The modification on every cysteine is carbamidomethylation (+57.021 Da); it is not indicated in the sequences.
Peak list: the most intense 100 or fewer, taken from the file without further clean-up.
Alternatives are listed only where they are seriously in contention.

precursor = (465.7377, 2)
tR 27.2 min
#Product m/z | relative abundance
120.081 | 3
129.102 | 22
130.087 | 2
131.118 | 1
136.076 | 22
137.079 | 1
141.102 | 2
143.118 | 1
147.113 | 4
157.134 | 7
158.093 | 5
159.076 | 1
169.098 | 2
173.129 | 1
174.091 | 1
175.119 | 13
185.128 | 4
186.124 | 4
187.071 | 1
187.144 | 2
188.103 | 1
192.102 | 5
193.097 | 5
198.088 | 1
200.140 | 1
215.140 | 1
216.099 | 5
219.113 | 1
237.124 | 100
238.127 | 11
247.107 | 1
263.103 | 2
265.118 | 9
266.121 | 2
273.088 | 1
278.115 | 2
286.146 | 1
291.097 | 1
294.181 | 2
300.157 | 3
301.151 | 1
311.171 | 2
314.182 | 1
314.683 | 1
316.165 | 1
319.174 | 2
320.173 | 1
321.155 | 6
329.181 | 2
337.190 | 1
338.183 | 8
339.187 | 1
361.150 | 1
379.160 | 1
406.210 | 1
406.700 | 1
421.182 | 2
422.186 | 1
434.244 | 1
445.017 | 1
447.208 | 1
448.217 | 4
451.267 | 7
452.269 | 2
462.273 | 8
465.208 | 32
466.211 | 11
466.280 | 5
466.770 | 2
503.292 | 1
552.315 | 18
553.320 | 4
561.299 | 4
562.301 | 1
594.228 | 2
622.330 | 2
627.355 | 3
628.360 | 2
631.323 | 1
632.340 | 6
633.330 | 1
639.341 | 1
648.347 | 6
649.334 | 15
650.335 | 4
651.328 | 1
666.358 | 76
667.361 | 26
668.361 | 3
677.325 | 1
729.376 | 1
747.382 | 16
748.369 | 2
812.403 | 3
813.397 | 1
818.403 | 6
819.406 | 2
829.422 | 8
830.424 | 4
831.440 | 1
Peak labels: 175.12 y1 +R, 338.18 y2 +Y, 451.27 y3 +I, 552.32 y4 +T, 666.36 y5 +N, 829.42 y6 +Y, 265.12 b2 +TY, 379.16 b3 +N, 158.09 y1-17, 320.17 y2-18, 321.16 y2-17, 434.24 y3-17, 648.35 y5-18, 649.33 y5-17, 406.21 y6-18^2+, 406.70 y6-17^2+, 247.11 b2-18, 361.15 b3-18, 237.12 a2, 187.14 internal TI-28, 188.10 internal NT-28, 198.09 internal NT-18, 215.14 internal TI, 216.10 internal NT, 278.12 internal YN, 311.17 internal NTI-18, 329.18 internal NTI, 136.08 Imm-Y, 137.08 Imm-Y M+1, 238.13 a2 M+1, 266.12 b2 M+1, 339.19 y2 M+1, 452.27 y3 M+1, 553.32 y4 M+1, 650.34 y5-17 M+1, 667.36 y5 M+1, 668.36 y5 M+2, 830.42 y6 M+1
Best match: TYNTIYR (99%)
Modified residues: none | Formula: C42H63N11O13 | Mass error: +0.2 ppm | Bonds covered: 6 of 6 | Protein match: Vitellogenin domain-containing protein (pum2, A0A8C4GTF6) | Organism: Dicentrarchus labrax | Measured neutral mass: 929.461 Da | Order not fixed by the main ion series: none

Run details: The specimen is from Dicentrarchus labrax. The study characterises the serum proteome of European sea bass by shotgun proteomics and compares serum from fish vaccinated against red-spotted grouper nervous necrosis nodavirus (RGNNV) with serum from unvaccinated fish. Conditions of this sample: material: blood serum. The peptides come from proteins digested with trypsin. Spectra were acquired on Orbitrap Exploris 480.